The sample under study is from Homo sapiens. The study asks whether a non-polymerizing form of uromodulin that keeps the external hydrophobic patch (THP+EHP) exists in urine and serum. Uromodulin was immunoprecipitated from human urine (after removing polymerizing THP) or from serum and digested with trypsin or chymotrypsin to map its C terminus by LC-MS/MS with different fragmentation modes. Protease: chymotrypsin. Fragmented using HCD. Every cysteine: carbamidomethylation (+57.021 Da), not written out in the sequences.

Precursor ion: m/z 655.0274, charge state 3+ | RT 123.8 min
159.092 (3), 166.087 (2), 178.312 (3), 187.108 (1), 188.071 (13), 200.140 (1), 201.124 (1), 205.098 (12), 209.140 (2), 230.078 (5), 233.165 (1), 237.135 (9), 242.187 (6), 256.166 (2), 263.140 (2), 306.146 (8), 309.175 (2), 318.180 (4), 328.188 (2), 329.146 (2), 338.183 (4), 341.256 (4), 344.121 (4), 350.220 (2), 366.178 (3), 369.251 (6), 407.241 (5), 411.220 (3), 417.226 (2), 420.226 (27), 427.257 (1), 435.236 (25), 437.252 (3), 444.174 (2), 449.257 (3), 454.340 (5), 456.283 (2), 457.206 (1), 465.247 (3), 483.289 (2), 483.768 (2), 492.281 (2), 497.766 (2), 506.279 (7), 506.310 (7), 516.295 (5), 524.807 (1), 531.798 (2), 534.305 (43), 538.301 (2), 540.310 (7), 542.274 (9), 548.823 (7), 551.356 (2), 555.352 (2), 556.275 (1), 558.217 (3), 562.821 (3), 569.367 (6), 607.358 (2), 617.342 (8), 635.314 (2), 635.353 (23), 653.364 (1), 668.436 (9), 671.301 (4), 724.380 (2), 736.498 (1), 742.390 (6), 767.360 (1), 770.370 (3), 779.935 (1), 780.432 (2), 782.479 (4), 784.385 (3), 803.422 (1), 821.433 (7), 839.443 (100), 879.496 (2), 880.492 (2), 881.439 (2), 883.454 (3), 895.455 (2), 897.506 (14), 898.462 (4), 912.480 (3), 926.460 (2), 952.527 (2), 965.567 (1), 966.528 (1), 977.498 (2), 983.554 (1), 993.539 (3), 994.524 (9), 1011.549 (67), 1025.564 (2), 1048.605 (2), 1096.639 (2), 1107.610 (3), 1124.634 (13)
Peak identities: y1 (205.098); y2 (306.146); y4 (542.274); y6 (742.390); y7 (839.443); y7(2+) (420.226); y8 (952.527); b2 (242.187); b3 (341.256); b4 (454.340); b5 (569.367); b6 (668.436); b7 (782.479); b8 (897.506); b8(2+) (449.257); b9 (1011.549); b9(2+) (506.279); b10 (1124.634); b10(2+) (562.821); b14(2+) (779.935); y6-H2O (724.380); y7-H2O (821.433); y7-H2O(2+) (411.220); b5-H2O (551.356); b8-H2O (879.496); b9-H2O (993.539); b9-NH3 (994.524); b9-NH3(2+) (497.766); b10-NH3 (1107.610); a9 (983.554); a10 (1096.639); SI internal (201.124); HV-CO internal (209.140); ND internal (230.078); HV internal (237.135); VLD internal (328.188); DVN internal (329.146); SIH internal (338.183); NDN internal (344.121); IHV internal (350.220); VLDV internal (427.257); PSIH internal (435.236); SIHV internal (437.252); DVND internal (444.174); KVLD internal (456.283); NDNI internal (457.206); PSIHV internal (534.305); PSIHVT internal (635.353); Imm-W (159.092); b14(2+)+i (780.432); b8-H2O+i (880.492)
Potential peptides:
1. IKVLDVNDNIPSIHVTW [0.99]
PTMs: none | Molecular formula: C90H143N23O26 | Monoisotopic mass: 1962.0575 Da | Matched intensity: 77% | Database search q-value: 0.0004 | Protein's organism: Homo sapiens | Measured neutral mass: 1962.060 Da | Order not shown by the fragments: I1-K2, S12-I13